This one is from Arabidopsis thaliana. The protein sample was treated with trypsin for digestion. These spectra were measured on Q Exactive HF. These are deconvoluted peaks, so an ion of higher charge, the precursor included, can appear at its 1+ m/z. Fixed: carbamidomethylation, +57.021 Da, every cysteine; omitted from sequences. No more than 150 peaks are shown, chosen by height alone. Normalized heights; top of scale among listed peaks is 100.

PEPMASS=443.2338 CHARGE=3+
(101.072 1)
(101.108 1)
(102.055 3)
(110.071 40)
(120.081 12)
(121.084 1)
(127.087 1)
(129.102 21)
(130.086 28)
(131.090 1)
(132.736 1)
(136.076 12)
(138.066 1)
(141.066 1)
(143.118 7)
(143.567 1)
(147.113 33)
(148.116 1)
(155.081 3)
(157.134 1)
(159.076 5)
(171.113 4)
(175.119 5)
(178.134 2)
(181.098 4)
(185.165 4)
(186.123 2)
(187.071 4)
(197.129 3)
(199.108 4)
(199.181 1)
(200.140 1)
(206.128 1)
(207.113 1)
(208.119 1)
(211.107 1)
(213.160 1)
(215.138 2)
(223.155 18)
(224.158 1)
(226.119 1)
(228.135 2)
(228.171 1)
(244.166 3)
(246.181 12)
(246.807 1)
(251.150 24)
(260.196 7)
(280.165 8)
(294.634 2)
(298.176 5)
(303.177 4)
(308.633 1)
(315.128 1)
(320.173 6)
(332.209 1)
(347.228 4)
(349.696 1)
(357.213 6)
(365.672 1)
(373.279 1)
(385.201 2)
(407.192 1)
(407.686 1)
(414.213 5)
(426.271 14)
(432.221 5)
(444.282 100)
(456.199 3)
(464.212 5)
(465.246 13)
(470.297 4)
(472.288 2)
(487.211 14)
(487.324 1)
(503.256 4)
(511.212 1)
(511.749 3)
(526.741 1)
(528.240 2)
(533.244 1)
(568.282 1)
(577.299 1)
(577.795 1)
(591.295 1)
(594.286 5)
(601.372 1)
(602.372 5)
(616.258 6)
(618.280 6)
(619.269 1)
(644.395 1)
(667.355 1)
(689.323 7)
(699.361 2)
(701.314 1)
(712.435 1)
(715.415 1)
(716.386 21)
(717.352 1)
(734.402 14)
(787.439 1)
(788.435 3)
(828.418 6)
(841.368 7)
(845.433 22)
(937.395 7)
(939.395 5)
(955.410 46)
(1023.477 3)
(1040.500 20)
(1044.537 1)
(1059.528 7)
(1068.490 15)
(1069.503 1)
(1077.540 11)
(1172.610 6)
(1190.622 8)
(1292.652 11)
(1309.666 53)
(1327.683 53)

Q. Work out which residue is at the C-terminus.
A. Arginine, written R.

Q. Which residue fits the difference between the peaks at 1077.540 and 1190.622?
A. Spacing 113.082 -> leucine or isoleucine (L/I), residue mass 113.084.

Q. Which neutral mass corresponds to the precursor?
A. 1326.680 Da, where the mass equals 3 times (m/z − 1.00728).

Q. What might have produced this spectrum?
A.
- HIVM[Oxidation]AATREQR, probability 90%

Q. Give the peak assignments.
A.
immonium Q 101.072
immonium E 102.055
immonium H 110.071
y1 175.119
a2 223.155
a2 13C 224.158
b2 251.150
y2 303.177
b6^2 320.173
b3-H2O 332.209
y3-H2O 414.213
y3 432.221
b5 568.282
b10^2 577.299
y9-H2O 1059.528
y9 1077.540
y10-H2O 1172.610
y10 1190.622
prec 1327.683

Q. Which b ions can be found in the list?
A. b2, b5, b6 and b10.